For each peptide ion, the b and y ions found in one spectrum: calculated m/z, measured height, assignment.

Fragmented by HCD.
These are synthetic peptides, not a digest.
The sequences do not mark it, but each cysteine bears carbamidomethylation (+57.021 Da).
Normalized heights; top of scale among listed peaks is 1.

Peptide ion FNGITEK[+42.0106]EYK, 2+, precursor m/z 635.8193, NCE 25
```text
839.41 1.00 <y6>
1009.52 0.61 <y8>
262.12 0.30 <b2>
319.14 0.25 <b3>
738.37 0.13 <y5>
952.50 0.11 <y7>
609.32 0.10 <y4>
1123.56 0.10 <y9>
310.18 0.07 <y2>
432.22 0.07 <b4>
147.11 0.05 <y1>
562.29 0.05 <y9(2+)>
439.22 0.04 <y3>
420.21 0.03 <y6(2+)>
961.46 0.02 <b8>
```

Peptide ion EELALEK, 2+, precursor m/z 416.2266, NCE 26
```text
460.28 1.00 <y4>
389.24 0.61 <y3>
573.36 0.56 <y5>
276.16 0.37 <y2>
147.11 0.23 <y1>
287.18 0.16 <y5(2+)>
259.09 0.10 <b2>
702.40 0.04 <y6>
```

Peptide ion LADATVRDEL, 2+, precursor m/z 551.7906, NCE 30
```text
918.45 1.00 <y8>
185.13 0.43 <b2>
989.49 0.38 <y9>
732.39 0.36 <y6>
803.43 0.31 <y7>
300.16 0.24 <b3>
631.34 0.19 <y5>
132.10 0.11 <y1>
532.27 0.10 <y4>
971.48 0.07 <b9>
371.19 0.04 <b4>
472.24 0.04 <b5>
486.24 0.04 <b9(2+)>
727.41 0.03 <b7>
366.70 0.02 <y6(2+)>
402.22 0.01 <y7(2+)>
```

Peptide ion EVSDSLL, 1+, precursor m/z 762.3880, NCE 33
```text
229.12 1.00 <b2>
518.21 0.63 <b5>
245.19 0.50 <y2>
316.15 0.50 <b3>
431.18 0.32 <b4>
631.29 0.17 <b6>
332.22 0.12 <y3>
534.28 0.12 <y5>
132.10 0.08 <y1>
```

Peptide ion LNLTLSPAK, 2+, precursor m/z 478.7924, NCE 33
```text
228.13 1.00 <b2>
315.20 0.92 <y3>
729.45 0.78 <y7>
616.37 0.72 <y6>
515.32 0.47 <y5>
402.23 0.46 <y4>
843.49 0.35 <y8>
147.11 0.18 <y1>
341.22 0.09 <b3>
218.15 0.07 <y2>
442.27 0.03 <b4>
739.43 0.03 <b7>
```

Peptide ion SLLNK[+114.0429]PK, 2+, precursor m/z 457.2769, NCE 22
```text
713.43 1.00 <y5>
201.12 0.55 <b2>
600.35 0.49 <y4>
357.22 0.24 <y5(2+)>
244.17 0.15 <y2>
314.21 0.11 <b3>
486.30 0.10 <y3>
413.76 0.08 <y6(2+)>
670.39 0.08 <b5>
428.25 0.04 <b4>
147.11 0.02 <y1>
767.44 0.02 <b6>
```

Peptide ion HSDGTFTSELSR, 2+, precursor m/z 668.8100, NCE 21
```text
225.10 1.00 <b2>
1112.52 0.50 <y10>
1199.55 0.42 <y11>
340.13 0.32 <b3>
997.49 0.20 <y9>
692.36 0.13 <y6>
375.24 0.12 <y3>
839.43 0.12 <y7>
498.19 0.11 <b5>
591.31 0.08 <y5>
600.28 0.08 <y11(2+)>
645.26 0.08 <b6>
175.12 0.06 <y1>
262.15 0.06 <y2>
962.39 0.06 <b9>
397.15 0.05 <b4>
746.31 0.04 <b7>
1075.47 0.04 <b10>
940.47 0.03 <y8>
504.28 0.02 <y4>
1162.50 0.02 <b11>
833.34 0.01 <b8>
```

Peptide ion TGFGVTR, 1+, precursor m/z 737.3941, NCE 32
```text
175.12 1.00 <y1>
363.17 0.68 <b4>
462.23 0.24 <b5>
276.17 0.16 <y2>
306.14 0.15 <b3>
432.26 0.09 <y4>
```

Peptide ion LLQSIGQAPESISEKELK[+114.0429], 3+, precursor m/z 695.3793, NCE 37
```text
847.45 1.00 <y6>
1273.66 0.71 <y10>
1047.57 0.51 <y8>
631.38 0.42 <y4>
637.34 0.39 <y10(2+)>
227.18 0.33 <b2>
760.42 0.21 <y5>
960.54 0.20 <y7>
1176.61 0.19 <y9>
355.23 0.16 <b3>
1344.70 0.15 <y11>
442.27 0.12 <b4>
672.85 0.06 <y11(2+)>
811.47 0.06 <b8>
612.37 0.04 <b6>
1529.78 0.04 <y13>
555.35 0.03 <b5>
740.43 0.03 <b7>
503.28 0.02 <y3>
```

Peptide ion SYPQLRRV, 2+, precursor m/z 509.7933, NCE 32
```text
384.75 1.00 <y6(2+)>
768.48 0.45 <y6>
251.10 0.29 <b2>
451.25 0.21 <b7(2+)>
466.28 0.12 <y7(2+)>
274.19 0.11 <y2>
745.40 0.11 <b6>
671.43 0.05 <y5>
476.21 0.02 <b4>
543.37 0.02 <y4>
```

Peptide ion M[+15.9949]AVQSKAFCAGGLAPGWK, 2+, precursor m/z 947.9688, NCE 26
```text
487.27 1.00 <y4>
1408.67 0.34 <b14>
1234.60 0.28 <y12>
1163.57 0.22 <y11>
318.15 0.20 <b3>
1449.73 0.20 <y14>
558.30 0.16 <y5>
1016.50 0.14 <y10>
219.08 0.11 <b2>
789.40 0.10 <y15(2+)>
1362.70 0.10 <y13>
1577.79 0.10 <y15>
785.43 0.09 <y8>
838.93 0.09 <y16(2+)>
446.21 0.08 <b4>
732.37 0.07 <b7>
1337.63 0.07 <b13>
333.19 0.06 <y2>
856.47 0.06 <y9>
879.44 0.06 <b8>
390.21 0.05 <y3>
533.24 0.05 <b5>
874.45 0.05 <y17(2+)>
1039.47 0.05 <b9>
661.33 0.04 <b6>
681.85 0.04 <y13(2+)>
728.41 0.04 <y7>
612.78 0.03 <b12(2+)>
725.37 0.03 <y14(2+)>
1110.51 0.03 <b10>
704.84 0.02 <b14(2+)>
```

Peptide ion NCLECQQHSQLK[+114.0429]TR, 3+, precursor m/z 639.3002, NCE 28
```text
821.41 1.00 <y12(2+)>
764.87 0.77 <y11(2+)>
700.35 0.36 <y10(2+)>
275.08 0.32 <b2>
388.16 0.09 <b3>
846.48 0.09 <y6>
901.43 0.07 <y13(2+)>
983.54 0.06 <y7>
620.33 0.05 <y9(2+)>
492.27 0.04 <y7(2+)>
631.39 0.04 <y4>
517.21 0.03 <b4>
518.30 0.03 <y3>
556.30 0.03 <y8(2+)>
759.45 0.03 <y5>
175.12 0.02 <y1>
276.17 0.02 <y2>
1111.60 0.02 <y8>
```

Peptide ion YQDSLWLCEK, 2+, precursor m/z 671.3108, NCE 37
```text
436.19 1.00 <y3>
549.27 0.64 <y4>
735.35 0.43 <y5>
292.13 0.31 <b2>
1050.49 0.25 <y8>
276.16 0.16 <y2>
935.47 0.15 <y7>
147.11 0.13 <y1>
848.43 0.10 <y6>
407.16 0.09 <b3>
494.19 0.02 <b4>
1178.55 0.02 <y9>
```

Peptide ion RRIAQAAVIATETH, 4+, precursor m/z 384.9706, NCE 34
```text
384.24 1.00 <b7(2+)>
433.77 0.53 <b8(2+)>
156.08 0.48 <y1>
348.72 0.38 <b6(2+)>
257.12 0.22 <y2>
313.20 0.14 <b5(2+)>
487.21 0.10 <y4>
558.25 0.10 <y5>
767.46 0.10 <b7>
490.31 0.08 <b9(2+)>
386.17 0.05 <y3>
696.43 0.03 <b6>
866.53 0.03 <b8>
244.11 0.01 <y4(2+)>
525.83 0.01 <b10(2+)>
625.39 0.01 <b5>
671.34 0.01 <y6>
```